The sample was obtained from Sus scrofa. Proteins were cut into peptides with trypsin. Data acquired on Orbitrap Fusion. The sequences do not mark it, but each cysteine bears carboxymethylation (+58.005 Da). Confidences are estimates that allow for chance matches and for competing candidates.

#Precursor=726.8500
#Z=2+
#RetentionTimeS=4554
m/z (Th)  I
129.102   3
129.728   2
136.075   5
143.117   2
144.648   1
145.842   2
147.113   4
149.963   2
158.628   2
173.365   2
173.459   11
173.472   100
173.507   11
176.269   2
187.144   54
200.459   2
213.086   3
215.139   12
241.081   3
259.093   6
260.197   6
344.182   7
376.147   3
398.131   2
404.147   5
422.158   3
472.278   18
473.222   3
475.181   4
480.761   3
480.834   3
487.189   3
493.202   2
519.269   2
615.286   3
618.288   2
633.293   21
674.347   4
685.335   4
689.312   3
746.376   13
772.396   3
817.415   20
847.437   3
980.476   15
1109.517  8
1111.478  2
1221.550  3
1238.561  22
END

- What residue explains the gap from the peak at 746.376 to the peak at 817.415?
  The match is alanine (A): gap 71.039, residue mass 71.037.

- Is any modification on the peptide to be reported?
  No modification to report.

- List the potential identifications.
    TIEEYAICPDLK, 99%

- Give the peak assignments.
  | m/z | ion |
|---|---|
| 129.102 | y1-H2O |
| 136.075 | Y immonium |
| 147.113 | y1 |
| 187.144 | a2 |
| 213.086 | int(PD) |
| 215.139 | b2 |
| 241.081 | int(EE-H2O) |
| 259.093 | int(EE) |
| 260.197 | y2 |
| 344.182 | b3 |
| 404.147 | int(EEY-H2O) |
| 422.158 | int(EEY) |
| 472.278 | y4 |
| 473.222 | b4 |
| 487.189 | int(ICPD) |
| 615.286 | y5-H2O |
| 633.293 | y5 |
| 689.312 | b6-H2O |
| 746.376 | y6 |
| 817.415 | y7 |
| 980.476 | y8 |
| 1109.517 | y9 |
| 1238.561 | y10 |

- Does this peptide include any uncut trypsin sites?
  None.

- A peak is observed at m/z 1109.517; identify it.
  Assignment for m/z 1109.517: y9, i.e. the last 9 residues (EYAICPDLK), charge 1+.

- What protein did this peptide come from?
  Phosphoglucomutase-1 (A0A480K2R3), residues 181 to 192; it is shared, with other genes numbering 16.